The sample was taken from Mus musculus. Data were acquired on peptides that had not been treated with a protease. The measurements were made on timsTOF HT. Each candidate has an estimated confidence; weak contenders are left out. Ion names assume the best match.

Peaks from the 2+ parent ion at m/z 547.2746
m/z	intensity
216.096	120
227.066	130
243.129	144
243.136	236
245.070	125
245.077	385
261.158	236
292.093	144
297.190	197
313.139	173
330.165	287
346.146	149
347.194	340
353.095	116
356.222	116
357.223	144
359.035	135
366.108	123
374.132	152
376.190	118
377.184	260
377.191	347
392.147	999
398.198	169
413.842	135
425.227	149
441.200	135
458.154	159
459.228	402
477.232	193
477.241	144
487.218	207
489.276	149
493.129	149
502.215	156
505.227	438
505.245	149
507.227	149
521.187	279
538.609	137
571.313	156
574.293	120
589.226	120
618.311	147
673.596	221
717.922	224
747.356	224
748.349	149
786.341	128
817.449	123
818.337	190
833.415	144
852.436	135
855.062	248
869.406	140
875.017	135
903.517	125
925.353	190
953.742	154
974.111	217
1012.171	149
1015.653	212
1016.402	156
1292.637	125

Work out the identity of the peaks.
347.19 y3, 245.08 b2, 392.15 b3, 505.23 b4, 618.31 b5, 747.36 b6, 243.14 y2-NH3, 330.17 y3-NH3, 571.31 y5-H2O, 227.07 b2-H2O, 374.13 b3-H2O, 487.22 b4-H2O, 477.23 a4, 376.19 internal DFL

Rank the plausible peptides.
1. EDFLLESQL (98%)

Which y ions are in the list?
y3.

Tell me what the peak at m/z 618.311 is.
mz=618.311; ion=b5; description=the first 5 residues (EDFLL), charge 1+

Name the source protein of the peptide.
TRPM8 channel-associated factor 1 (Tcaf1, Q8BNE1), residues 65 to 73.

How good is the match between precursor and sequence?
Error +0.7 ppm vs. calculated m/z 547.2742.